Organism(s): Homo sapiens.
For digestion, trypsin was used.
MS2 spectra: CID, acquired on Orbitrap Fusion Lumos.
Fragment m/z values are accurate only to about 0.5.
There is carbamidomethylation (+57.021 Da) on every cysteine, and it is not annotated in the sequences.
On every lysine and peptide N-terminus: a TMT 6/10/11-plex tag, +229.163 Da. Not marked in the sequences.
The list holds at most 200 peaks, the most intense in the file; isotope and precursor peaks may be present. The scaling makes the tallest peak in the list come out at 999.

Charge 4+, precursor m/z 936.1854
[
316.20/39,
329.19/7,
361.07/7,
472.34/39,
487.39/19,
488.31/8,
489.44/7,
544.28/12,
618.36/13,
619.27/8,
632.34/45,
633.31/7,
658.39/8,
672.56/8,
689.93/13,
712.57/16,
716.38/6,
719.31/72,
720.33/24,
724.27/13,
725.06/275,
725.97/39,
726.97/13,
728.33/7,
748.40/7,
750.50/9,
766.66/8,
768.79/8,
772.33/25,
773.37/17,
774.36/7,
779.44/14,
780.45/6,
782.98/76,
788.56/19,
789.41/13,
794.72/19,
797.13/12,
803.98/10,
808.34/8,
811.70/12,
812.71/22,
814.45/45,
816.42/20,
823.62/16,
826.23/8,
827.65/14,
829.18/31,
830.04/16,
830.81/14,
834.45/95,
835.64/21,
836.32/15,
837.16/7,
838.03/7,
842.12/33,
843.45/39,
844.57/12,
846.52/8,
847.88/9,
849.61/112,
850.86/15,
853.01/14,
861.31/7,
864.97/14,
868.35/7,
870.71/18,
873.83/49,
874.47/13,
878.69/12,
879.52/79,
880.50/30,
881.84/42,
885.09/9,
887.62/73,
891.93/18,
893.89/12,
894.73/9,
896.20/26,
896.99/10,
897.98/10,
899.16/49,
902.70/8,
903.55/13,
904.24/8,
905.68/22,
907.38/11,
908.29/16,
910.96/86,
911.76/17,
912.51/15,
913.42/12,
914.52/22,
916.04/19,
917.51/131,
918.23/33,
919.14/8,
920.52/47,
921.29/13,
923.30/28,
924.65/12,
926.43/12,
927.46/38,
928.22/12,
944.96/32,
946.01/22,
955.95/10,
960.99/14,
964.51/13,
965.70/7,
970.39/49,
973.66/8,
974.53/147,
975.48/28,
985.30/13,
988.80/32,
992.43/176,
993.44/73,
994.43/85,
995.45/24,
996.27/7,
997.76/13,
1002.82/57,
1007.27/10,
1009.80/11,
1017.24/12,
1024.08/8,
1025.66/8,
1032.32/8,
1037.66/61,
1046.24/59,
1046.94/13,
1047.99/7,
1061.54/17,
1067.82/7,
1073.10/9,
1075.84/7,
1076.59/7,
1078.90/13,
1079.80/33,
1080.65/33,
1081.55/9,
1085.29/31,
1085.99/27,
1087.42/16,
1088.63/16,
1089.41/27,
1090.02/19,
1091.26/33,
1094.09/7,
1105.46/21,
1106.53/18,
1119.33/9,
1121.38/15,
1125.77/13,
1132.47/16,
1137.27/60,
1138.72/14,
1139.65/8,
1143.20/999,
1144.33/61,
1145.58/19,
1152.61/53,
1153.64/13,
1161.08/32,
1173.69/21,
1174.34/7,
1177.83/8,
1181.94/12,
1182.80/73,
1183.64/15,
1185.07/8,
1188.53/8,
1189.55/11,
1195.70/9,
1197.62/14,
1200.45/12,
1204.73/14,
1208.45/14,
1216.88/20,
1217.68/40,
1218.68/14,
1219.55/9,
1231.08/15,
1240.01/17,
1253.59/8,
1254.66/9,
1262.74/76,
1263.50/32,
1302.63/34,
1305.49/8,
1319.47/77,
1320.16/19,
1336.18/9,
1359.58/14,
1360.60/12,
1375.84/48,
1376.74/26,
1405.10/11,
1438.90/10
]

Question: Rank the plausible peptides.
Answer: EEMEMDPKPDLDSDSWCLLGTDSCRPSL [99%]

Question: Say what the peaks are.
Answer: 1143.20 b25 3+, 725.06 b8 2+, 992.43 y9, 974.53 y9-H2O, 917.51 y8-H2O, 834.45 y7, 910.96 y22-H2O 3+, 994.43 b6, 879.52 b5, 1262.74 b17 2+, 993.44 y9 13C, 719.31 y6, 1375.84 b19 2+, 632.34 y5, 472.34 y4, 316.20 y3, 927.46 y16 2+, 944.96 b12 2+, 880.50 b5 13C, 995.45 b6 13C, 1105.46 y10, 835.64 y7 13C, 1106.53 y10 13C, 633.31 y5 13C

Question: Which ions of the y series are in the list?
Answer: y3, y4, y5, y6, y7, y9, y10 and y16.